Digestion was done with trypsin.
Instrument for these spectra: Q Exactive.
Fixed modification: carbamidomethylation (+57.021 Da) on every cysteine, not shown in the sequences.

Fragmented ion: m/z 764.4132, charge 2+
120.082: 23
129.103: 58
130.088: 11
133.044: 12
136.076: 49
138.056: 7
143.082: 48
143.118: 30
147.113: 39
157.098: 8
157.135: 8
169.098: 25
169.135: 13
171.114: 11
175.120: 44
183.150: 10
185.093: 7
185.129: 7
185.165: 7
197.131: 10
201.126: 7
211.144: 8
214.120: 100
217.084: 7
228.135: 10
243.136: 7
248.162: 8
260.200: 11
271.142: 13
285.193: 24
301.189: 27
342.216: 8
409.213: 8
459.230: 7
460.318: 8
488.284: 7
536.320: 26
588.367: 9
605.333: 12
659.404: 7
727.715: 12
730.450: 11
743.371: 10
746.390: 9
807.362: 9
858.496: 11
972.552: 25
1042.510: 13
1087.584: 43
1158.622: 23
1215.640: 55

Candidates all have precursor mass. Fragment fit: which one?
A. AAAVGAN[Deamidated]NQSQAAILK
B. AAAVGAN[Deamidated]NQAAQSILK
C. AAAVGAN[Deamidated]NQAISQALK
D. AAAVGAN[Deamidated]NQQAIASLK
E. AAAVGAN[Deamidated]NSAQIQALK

The peptide is AAAVGAN[Deamidated]NQAAQSILK (B).

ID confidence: 0.98
Marked peaks:
mz,ion
129.103,y1-H2O
130.088,y1-NH3
143.082,b2
143.118,int. AV-CO
147.113,y1
157.098,int. VG
171.114,int. AV
201.126,int. SI
214.120,b3
228.135,int. AVG
260.200,y2
271.142,int. QAA
460.318,y4
588.367,y5
659.404,y6
730.450,y7
858.496,y8
972.552,y9
1087.584,y10
1158.622,y11
1215.640,y12